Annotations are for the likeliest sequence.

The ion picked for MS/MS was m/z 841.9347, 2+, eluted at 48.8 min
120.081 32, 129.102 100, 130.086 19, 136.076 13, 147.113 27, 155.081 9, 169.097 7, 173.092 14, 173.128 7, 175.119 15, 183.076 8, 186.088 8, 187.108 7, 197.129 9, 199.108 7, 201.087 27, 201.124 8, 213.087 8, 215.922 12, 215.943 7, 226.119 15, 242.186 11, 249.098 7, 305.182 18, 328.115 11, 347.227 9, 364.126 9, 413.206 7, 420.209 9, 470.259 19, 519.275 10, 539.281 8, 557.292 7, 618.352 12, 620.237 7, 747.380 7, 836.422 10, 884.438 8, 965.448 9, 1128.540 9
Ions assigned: 129.102 [y1-H2O], 130.086 [y1-NH3], 147.113 [y1], 173.092 [a2], 183.076 [b2-H2O], 201.087 [b2], 201.124 [y2-NH3], 305.182 [y3], 420.209 [y4], 519.275 [y5], 539.281 [b5-H2O], 557.292 [b5], 618.352 [y6], 747.380 [y7], 884.438 [y8]
Candidate peptides:
  EALKDIEHEVVDSAK - 0.99
Elemental formula: C72H119N19O27; Theoretical neutral mass: 1681.8523 Da; Measured neutral mass: 1681.855 Da

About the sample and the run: Experimental condition: material: conidial surface peptides (trypsin shaving); medium: potato dextrose agar. Cleavage enzyme: trypsin. Source instrument: Q Exactive HF.